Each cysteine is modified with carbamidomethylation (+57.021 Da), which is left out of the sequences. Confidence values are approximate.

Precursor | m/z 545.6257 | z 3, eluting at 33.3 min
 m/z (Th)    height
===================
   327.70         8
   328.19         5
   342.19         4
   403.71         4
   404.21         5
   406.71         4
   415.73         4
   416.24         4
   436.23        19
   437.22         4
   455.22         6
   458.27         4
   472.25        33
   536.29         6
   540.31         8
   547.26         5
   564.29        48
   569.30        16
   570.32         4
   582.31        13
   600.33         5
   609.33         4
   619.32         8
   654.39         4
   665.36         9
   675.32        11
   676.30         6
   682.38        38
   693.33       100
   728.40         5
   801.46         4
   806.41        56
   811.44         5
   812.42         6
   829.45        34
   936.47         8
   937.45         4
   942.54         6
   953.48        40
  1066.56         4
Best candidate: TKNQPLFLEQNFR
Estimated probability: 99%
Mass error: -1.4 ppm; Intensity explained: 86%; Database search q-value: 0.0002; Source protein: Minor tail protein (30, Q9B091); Protein positions: 125-137; Species: Mycobacterium phage; Precursor neutral mass: 1633.855 Da
Matched peaks: 436.23 is y3; 564.29 is y4; 693.33 is y5; 806.41 is y6; 403.71 is y6^2+; 953.48 is y7; 1066.56 is y8; 582.31 is y9^2+; 472.25 is b4; 569.30 is b5; 682.38 is b6; 829.45 is b7; 942.54 is b8; 536.29 is b9^2+; 600.33 is b10^2+; 547.26 is y4-NH3; 675.32 is y5-H2O; 676.30 is y5-NH3; 455.22 is b4-NH3; 665.36 is b6-NH3; 811.44 is b7-H2O; 812.42 is b7-NH3; 406.71 is b7-NH3^2+; 654.39 is a6; 728.40 is int PLFLEQ

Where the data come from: The sample is from Mycobacterium phage Bxb1. Sample conditions: material: purified phage particles; extract: SDS lysate, S-trap tryptic digest. Proteins were digested with trypsin. Instrument = timsTOF Pro 2.